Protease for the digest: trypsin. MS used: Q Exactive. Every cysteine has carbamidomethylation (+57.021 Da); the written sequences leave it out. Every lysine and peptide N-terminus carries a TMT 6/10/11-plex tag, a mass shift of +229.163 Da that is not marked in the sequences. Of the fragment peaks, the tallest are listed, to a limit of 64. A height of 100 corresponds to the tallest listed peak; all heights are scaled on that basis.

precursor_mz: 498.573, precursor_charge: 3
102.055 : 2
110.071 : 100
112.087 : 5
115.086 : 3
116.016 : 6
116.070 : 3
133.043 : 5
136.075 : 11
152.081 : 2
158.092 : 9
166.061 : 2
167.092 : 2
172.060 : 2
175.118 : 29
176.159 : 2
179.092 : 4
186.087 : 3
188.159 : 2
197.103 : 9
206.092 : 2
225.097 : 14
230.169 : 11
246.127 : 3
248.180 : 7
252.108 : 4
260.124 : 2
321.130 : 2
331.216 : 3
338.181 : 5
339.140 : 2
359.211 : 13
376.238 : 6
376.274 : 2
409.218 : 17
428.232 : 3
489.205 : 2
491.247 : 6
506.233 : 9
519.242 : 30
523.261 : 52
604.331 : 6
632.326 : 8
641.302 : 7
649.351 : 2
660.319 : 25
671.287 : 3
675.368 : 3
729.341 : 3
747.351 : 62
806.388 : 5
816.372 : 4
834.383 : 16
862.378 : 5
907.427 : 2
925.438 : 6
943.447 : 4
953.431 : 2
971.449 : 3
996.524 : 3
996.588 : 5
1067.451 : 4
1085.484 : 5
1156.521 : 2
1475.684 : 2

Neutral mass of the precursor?
With 1.00728 as the proton mass, (m/z − 1.00728) × 3 = 1492.697 Da.

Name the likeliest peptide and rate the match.
ECLDSHNAYR
Estimated confidence: near certain, 99%

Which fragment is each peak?
175.118 = y1 +R, 338.181 = y2 +Y, 409.218 = y3 +A, 523.261 = y4 +N, 660.319 = y5 +H, 862.378 = y7 +DS, 359.211 = b1 +E, 519.242 = b2 +C, 632.326 = b3 +L, 747.351 = b4 +D, 834.383 = b5 +S, 971.449 = b6 +H, 1085.484 = b7 +N, 1156.521 = b8 +A, 158.092 = y1-NH3, 506.233 = y4-NH3, 729.341 = b4-H2O, 816.372 = b5-H2O, 953.431 = b6-H2O, 331.216 = a1, 491.247 = a2, 604.331 = a3, 806.388 = a5, 943.447 = a6, 186.087 = int NA, 197.103 = int SH-CO, 225.097 = int SH, 252.108 = int HN, 321.130 = int SHN-H2O, 339.140 = int SHN, 102.055 = immonium E, 110.071 = immonium H, 112.087 = immonium R-NH3, 133.043 = immonium C(cam), 136.075 = immonium Y, 230.169 = whole tag